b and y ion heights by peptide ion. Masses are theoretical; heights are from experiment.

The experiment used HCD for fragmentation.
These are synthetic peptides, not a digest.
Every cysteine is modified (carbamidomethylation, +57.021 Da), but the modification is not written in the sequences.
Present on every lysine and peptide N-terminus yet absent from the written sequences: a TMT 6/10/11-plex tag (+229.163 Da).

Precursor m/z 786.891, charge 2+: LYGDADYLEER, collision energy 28
{1398.663, 12} b10
{1269.620, 31} b9
{1230.527, 34} y10
{1140.578, 12} b8
{1067.464, 16} y9
{1027.493, 16} b7
{1010.443, 3} y8
{895.416, 44} y7
{864.430, 91} b6
{749.403, 6} b5
{709.352, 100} y5
{678.366, 59} b4
{563.339, 3} b3
{506.318, 19} b2
{343.254, 50} b1
{304.162, 69} y2
{175.119, 41} y1

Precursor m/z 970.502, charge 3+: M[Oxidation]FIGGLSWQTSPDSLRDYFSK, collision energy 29
{1267.150, 40} y20(2+)
{1193.616, 20} y19(2+)
{1137.074, 40} y18(2+)
{951.517, 20} b7
{773.440, 20} y4
{622.845, 100} y8(2+)
{376.276, 40} y1

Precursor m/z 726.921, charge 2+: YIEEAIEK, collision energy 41
{1077.567, 7} b7
{1060.609, 9} y7
{948.524, 20} b6
{947.525, 13} y6
{835.440, 46} b5
{818.482, 14} y5
{764.403, 59} b4
{689.440, 22} y4
{635.360, 43} b3
{618.402, 20} y3
{506.318, 42} b2
{505.318, 42} y2
{393.234, 100} b1
{376.276, 53} y1

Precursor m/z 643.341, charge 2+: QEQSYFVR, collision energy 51
{865.425, 2} b5
{799.410, 2} y6
{702.362, 24} b4
{671.351, 3} y5
{615.330, 42} b3
{584.319, 3} y4
{487.271, 50} b2
{421.256, 4} y3
{358.229, 43} b1
{274.187, 12} y2
{175.119, 100} y1

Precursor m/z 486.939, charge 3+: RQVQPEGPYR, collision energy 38
{741.457, 9} b4
{718.352, 77} y6
{642.849, 14} b9(2+)
{621.299, 12} y5
{613.398, 11} b3
{561.317, 13} b8(2+)
{512.790, 100} b7(2+)
{492.257, 55} y4
{484.280, 29} b6(2+)
{435.235, 10} y3
{386.271, 9} b1
{371.232, 41} b4(2+)
{218.121, 6} y3(2+)
{175.119, 40} y1

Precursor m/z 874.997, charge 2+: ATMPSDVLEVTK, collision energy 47
{1173.602, 3} b9
{931.476, 9} b7
{832.407, 47} b6
{818.518, 5} y5
{717.380, 5} b5
{705.434, 8} y4
{576.392, 15} y3
{533.295, 36} b3
{477.323, 29} y2
{402.255, 100} b2
{376.276, 42} y1
{301.207, 83} b1

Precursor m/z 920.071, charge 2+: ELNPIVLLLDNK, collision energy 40
{1367.846, 4} y10
{1349.824, 4} b10
{1253.803, 15} y9
{1121.713, 10} b8
{1043.666, 10} y7
{1008.629, 18} b7
{944.598, 21} y6
{895.545, 34} b6
{831.514, 19} y5
{796.477, 37} b5
{718.430, 24} y4
{683.393, 27} b4
{605.346, 24} y3
{586.340, 93} b3
{490.319, 77} y2
{472.297, 53} b2
{376.276, 26} y1
{359.213, 100} b1